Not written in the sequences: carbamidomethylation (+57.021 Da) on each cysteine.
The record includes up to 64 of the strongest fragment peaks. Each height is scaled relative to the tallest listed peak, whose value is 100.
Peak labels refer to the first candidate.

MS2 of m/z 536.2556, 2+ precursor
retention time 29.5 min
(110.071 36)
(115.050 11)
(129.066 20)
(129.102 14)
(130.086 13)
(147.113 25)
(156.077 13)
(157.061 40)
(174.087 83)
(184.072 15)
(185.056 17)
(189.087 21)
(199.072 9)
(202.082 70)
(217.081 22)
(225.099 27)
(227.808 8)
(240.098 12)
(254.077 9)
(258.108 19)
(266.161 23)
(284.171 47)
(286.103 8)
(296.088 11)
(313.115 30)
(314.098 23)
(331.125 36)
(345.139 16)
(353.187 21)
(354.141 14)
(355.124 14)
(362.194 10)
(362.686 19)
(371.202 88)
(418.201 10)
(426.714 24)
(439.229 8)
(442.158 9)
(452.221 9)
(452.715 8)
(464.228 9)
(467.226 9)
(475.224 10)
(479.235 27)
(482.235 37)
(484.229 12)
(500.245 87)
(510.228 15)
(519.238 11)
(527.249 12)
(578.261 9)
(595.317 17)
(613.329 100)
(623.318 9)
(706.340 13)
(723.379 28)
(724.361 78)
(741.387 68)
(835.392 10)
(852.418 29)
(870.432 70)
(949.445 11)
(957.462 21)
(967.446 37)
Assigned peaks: [(147.113, "y1 +K"), (284.171, "y2 +H"), (371.202, "y3 +S"), (500.245, "y4 +E"), (613.329, "y5 +I"), (741.387, "y6 +Q"), (870.432, "y7 +E"), (957.462, "y8 +S"), (479.235, "y8^2"), (202.082, "b2 +NS"), (331.125, "b3 +E"), (129.102, "y1-H2O"), (130.086, "y1-NH3"), (266.161, "y2-H2O"), (482.235, "y4-H2O"), (595.317, "y5-H2O"), (723.379, "y6-H2O"), (724.361, "y6-NH3"), (362.194, "y6-H2O^2"), (362.686, "y6-NH3^2"), (852.418, "y7-H2O"), (426.714, "y7-H2O^2"), (184.072, "b2-H2O"), (185.056, "b2-NH3"), (313.115, "b3-H2O"), (314.098, "b3-NH3"), (442.158, "b4-NH3"), (174.087, "a2"), (527.249, "p-H2O^2"), (189.087, "int. SE-CO"), (199.072, "int. SE-H2O"), (217.081, "int. SE"), (225.099, "int. SH"), (240.098, "int. EQ-H2O"), (258.108, "int. EQ"), (345.139, "int. SEQ"), (354.141, "int. ESH"), (467.226, "int. IESH"), (110.071, "immonium H")]
Best hit: NSEQIESHK (very high)
Calculated mass: 1070.4993 Da | Intensity explained: 80% | Backbone bonds with an ion: 8 of 8 | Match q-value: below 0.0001 | Protein match: Leucine-rich repeat flightless-interacting protein 1 (Lrrfip1, Q3UZ39) | Taxon: Mus musculus | Order not fixed by the main ion series: none

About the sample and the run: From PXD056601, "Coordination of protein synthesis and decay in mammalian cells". Source species: Mus musculus. enzyme=trypsin. Instrument used: Orbitrap Exploris 480. Fragmentation used: HCD.